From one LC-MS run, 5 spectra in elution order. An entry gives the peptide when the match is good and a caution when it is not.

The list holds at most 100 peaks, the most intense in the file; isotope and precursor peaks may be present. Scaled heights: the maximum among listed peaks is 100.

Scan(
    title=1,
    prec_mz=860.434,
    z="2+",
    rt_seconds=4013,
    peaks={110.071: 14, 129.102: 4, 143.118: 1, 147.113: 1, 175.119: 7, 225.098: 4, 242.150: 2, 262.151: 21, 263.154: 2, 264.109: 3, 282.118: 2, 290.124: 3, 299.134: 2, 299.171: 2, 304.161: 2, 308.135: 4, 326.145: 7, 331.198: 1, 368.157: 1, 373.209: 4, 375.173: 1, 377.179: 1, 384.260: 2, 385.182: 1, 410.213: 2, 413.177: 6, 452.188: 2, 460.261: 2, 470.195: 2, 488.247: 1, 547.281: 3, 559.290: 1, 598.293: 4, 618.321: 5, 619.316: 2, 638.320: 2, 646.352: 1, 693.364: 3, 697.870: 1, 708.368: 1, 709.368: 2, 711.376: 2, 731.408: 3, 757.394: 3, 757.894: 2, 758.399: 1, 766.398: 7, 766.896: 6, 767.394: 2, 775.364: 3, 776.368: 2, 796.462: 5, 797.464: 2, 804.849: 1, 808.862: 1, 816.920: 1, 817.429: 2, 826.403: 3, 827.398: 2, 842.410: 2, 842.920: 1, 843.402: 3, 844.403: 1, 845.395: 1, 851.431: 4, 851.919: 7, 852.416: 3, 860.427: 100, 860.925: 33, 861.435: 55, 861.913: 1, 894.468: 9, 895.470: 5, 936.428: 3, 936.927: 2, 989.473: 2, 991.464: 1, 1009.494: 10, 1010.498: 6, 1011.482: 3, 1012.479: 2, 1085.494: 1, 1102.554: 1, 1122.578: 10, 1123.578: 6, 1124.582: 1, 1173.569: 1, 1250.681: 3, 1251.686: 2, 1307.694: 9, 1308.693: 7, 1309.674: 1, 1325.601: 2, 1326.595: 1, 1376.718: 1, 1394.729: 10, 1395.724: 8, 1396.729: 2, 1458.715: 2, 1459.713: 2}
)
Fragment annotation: 175.119 y1, 262.151 y2, 377.179 y3, 547.281 y5, 618.321 y6, 731.408 y7, 894.468 y8, 1009.494 y9, 1122.578 y10, 1250.681 y11, 1307.694 y12, 1394.729 y13, 697.870 y13^2, 766.398 y14^2, 816.920 y15^2, 326.145 b3, 413.177 b4, 470.195 b5, 598.293 b6, 711.376 b7, 826.403 b8, 989.473 b9, 1102.554 b10, 1458.715 b14, 1376.718 y13-H2O, 757.394 y14-H2O^2, 308.135 b3-H2O, 452.188 b5-H2O, 693.364 b7-H2O, 385.182 a4, 851.431 p-H2O^2, 851.919 p-NH3^2, 225.098 internal HS, 242.150 internal IAG, 264.109 internal HSG-H2O, 282.118 internal HSG, 410.213 internal HSGK, 110.071 immonium H, 263.154 y2 13C, 757.894 y14-H2O^2 13C, 758.399 y14-H2O^2 13C2, 766.896 y14^2 13C, 767.394 y14^2 13C2, 817.429 y15^2 13C, 852.416 p-NH3^2 13C, 895.470 y8 13C, 1010.498 y9 13C, 1123.578 y10 13C, 1124.582 y10 13C2, 1251.686 y11 13C, 1308.693 y12 13C, 1395.724 y13 13C, 1396.729 y13 13C2, 1459.713 b14 13C
Assignment: STHSGKIDYIAGLDSR (99%)
Matched intensity: 47%
Backbone bonds with an ion: 14 of 15

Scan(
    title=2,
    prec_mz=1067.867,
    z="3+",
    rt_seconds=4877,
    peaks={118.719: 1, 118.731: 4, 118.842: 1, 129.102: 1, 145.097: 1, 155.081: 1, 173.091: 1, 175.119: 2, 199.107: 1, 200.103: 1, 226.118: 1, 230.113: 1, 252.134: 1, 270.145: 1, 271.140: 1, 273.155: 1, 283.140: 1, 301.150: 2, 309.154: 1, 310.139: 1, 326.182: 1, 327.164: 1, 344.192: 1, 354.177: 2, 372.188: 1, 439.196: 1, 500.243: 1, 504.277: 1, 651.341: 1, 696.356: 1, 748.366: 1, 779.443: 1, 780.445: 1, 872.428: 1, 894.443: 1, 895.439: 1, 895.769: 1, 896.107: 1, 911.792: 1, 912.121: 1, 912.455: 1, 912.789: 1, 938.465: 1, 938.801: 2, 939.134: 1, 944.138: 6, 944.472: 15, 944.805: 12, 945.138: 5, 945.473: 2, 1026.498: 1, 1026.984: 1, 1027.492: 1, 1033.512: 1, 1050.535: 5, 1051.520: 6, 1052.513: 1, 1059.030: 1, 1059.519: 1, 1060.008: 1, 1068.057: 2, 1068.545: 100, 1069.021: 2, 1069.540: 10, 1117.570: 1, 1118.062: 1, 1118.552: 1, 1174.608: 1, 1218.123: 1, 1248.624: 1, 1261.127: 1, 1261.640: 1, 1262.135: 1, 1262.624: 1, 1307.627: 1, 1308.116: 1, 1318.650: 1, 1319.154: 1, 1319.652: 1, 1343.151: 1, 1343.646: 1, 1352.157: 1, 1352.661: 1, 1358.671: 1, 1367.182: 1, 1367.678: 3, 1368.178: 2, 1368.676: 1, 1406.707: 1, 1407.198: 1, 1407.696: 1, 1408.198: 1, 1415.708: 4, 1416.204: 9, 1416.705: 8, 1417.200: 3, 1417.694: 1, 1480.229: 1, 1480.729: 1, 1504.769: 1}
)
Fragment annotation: 145.097 y3^2, 504.277 y5, 651.341 y6, 326.182 y6^2, 779.443 y7, 1248.624 y11, 1117.570 y19^2, 1261.127 y22^2, 1318.650 y23^2, 1367.182 y24^2, 1415.708 y25^2, 173.091 b2, 301.150 b4, 372.188 b5, 129.102 y1-H2O, 1059.030 y18-H2O^2, 1059.519 y18-NH3^2, 1358.671 y24-NH3^2, 1406.707 y25-H2O^2, 1407.198 y25-NH3^2, 155.081 b2-H2O, 226.118 b3-H2O, 283.140 b4-H2O, 354.177 b5-H2O, 273.155 a4, 344.192 a5, 200.103 internal AGA, 230.113 internal TAG, 271.140 internal QAA, 310.139 internal PPD, 780.445 y7 13C, 1118.062 y19^2 13C, 1261.640 y22^2 13C, 1262.135 y22^2 13C2, 1319.154 y23^2 13C, 1319.652 y23^2 13C2, 1367.678 y24^2 13C, 1368.178 y24^2 13C2, 1368.676 y24^2 13C3, 1407.696 y25-NH3^2 13C, 1408.198 y25-NH3^2 13C2, 1416.204 y25^2 13C, 1416.705 y25^2 13C2, 1417.200 y25^2 13C3
Assignment: ATAGAPPDSSLVTYELHSRPEQDKFSQAAK (99%)
Matched intensity: 24%
Backbone bonds with an ion: 12 of 29

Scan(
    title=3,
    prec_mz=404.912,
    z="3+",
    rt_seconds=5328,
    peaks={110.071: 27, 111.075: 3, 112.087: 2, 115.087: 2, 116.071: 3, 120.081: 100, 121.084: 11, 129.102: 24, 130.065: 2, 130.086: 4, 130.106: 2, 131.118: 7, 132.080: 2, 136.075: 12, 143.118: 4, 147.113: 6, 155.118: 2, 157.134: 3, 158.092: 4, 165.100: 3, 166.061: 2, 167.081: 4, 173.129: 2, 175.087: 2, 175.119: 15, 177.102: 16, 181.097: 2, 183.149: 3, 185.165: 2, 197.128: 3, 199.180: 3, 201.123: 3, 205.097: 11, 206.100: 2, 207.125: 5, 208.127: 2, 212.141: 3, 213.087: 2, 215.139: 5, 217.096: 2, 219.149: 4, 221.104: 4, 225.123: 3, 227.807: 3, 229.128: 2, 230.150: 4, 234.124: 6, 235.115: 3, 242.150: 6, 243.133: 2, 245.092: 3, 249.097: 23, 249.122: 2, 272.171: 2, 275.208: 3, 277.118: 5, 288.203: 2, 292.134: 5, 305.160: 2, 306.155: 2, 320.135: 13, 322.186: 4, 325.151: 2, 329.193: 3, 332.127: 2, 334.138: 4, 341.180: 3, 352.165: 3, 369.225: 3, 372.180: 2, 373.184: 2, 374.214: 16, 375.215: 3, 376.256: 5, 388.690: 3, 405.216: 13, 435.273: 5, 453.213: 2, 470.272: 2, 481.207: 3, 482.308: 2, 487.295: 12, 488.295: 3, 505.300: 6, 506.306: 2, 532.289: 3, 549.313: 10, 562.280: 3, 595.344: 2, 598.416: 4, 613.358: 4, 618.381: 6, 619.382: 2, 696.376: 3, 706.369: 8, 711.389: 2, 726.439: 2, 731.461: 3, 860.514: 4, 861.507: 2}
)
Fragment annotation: 175.119 y1, 374.214 y4, 487.295 y5, 613.358 b5, 726.439 b6, 158.092 y1-NH3, 229.128 y2-NH3, 470.272 y5-NH3, 595.344 b5-H2O, 112.087 immonium R-NH3, 375.215 y4 13C, 488.295 y5 13C
Assignment: KLEELLLGAAR (90%)
Matched intensity: 12%
Backbone bonds with an ion: 4 of 10
Likely co-fragmented peptide: FGFEIIETKK (3+, m/z 404.56): 147.113 y1, 205.097 b2, 275.208 y2, 352.165 b3, 376.256 y3, 481.207 b4, 505.300 y4, 618.381 y5, 731.461 y6

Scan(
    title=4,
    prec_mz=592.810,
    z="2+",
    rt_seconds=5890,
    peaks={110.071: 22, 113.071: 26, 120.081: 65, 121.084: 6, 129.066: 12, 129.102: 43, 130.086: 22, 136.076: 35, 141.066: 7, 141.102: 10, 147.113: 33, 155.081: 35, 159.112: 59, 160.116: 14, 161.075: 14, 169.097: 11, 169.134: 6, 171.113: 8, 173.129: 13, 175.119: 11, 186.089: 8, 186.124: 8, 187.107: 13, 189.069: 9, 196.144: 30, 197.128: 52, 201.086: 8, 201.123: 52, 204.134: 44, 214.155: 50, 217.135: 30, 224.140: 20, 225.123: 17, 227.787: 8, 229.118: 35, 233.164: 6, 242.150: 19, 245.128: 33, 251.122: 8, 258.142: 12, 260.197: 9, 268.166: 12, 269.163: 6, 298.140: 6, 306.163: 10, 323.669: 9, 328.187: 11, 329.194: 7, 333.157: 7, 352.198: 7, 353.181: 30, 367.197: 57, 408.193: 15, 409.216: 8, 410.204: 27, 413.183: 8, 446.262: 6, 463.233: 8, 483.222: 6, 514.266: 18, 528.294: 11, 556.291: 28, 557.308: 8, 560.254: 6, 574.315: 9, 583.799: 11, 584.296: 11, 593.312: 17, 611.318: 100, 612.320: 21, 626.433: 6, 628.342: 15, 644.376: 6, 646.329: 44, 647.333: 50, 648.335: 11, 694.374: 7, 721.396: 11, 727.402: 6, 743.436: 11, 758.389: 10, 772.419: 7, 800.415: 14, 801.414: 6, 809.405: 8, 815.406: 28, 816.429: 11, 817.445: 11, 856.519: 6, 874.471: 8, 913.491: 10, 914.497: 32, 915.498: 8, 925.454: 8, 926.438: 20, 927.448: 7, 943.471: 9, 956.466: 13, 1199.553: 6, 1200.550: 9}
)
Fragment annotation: 147.113 y1, 815.406 y6, 943.471 y7, 242.150 b2, 129.102 y1-H2O, 130.086 y1-NH3, 258.142 y2-NH3, 926.438 y7-NH3, 224.140 b2-H2O, 225.123 b2-NH3, 352.198 b3-H2O, 353.181 b3-NH3, 245.128 b4-H2O^2, 214.155 a2, 583.799 p-H2O^2, 110.071 immonium H, 120.081 immonium F, 121.084 immonium F 13C, 584.296 p-H2O^2 13C, 927.448 y7-NH3 13C
Assignment: QLQHQQFQK (75%)
Likely co-fragmented peptide: VEFDTFGELK (2+, m/z 592.80): 229.118 b2, 260.197 y2, 446.262 y4, 694.374 y6, 809.405 y7, 956.466 y8

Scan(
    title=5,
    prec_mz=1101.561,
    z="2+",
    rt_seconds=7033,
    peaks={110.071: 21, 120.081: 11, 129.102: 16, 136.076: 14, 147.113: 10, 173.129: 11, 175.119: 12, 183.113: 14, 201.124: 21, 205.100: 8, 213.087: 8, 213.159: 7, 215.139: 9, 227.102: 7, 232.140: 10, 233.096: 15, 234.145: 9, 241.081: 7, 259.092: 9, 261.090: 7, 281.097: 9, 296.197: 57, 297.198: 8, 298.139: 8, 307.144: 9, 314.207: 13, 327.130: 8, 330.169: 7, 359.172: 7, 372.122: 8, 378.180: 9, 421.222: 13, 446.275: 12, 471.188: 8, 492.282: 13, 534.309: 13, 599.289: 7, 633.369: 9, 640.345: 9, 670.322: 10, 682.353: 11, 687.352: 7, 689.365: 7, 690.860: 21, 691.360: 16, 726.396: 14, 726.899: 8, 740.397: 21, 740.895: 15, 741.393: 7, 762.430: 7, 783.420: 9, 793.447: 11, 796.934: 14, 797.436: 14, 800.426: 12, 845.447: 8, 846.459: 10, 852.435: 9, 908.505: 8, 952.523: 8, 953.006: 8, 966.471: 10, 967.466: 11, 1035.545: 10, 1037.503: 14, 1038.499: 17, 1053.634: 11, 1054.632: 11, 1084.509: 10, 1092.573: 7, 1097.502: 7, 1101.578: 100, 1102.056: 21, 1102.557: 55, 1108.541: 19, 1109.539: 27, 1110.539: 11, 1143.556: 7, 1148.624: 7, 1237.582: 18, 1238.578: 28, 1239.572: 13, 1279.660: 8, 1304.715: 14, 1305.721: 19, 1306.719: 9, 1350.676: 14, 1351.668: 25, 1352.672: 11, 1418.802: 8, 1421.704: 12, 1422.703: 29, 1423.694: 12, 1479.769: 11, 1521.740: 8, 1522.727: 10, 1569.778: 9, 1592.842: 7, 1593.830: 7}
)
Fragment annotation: 281.097 y2, 1143.556 y10, 201.124 b2, 314.207 b3, 687.352 b7, 800.426 b8, 690.860 b13^2, 1479.769 b14, 740.397 b14^2, 1592.842 b15, 796.934 b15^2, 846.459 b16^2, 1569.778 y14-NH3, 183.113 b2-H2O, 296.197 b3-H2O, 599.289 b6-NH3, 670.322 b7-NH3, 783.420 b8-NH3, 682.353 b13-NH3^2, 952.523 b18-H2O^2, 953.006 b18-NH3^2, 173.129 a2, 1092.573 p-H2O^2, 359.172 internal LMN, 421.222 internal PSHV, 633.369 internal PSHVIV, 110.071 immonium H, 297.198 b3-H2O 13C, 691.360 b13^2 13C, 740.895 b14^2 13C, 741.393 b14^2 13C2, 797.436 b15^2 13C
Assignment: VTLMNGALMKPSHVIVETMM (99%)
Matched intensity: 31%
Backbone bonds with an ion: 10 of 19
Likely co-fragmented peptide: EMEENFALEAANYQDTIGR (2+, m/z 1101.00): 175.119 y1, 232.140 y2, 261.090 b2, 446.275 y4, 1037.503 y9, 1108.541 y10, 1237.582 y11, 1421.704 y13

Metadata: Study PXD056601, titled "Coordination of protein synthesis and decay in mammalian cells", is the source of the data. This one is from Mus musculus. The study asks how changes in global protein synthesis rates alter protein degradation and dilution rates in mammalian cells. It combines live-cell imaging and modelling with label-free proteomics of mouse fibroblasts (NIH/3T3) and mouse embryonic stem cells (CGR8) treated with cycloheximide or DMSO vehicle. Enzyme used for proteolysis: trypsin. Spectra were acquired by HCD fragmentation; the instrument was Orbitrap Exploris 480.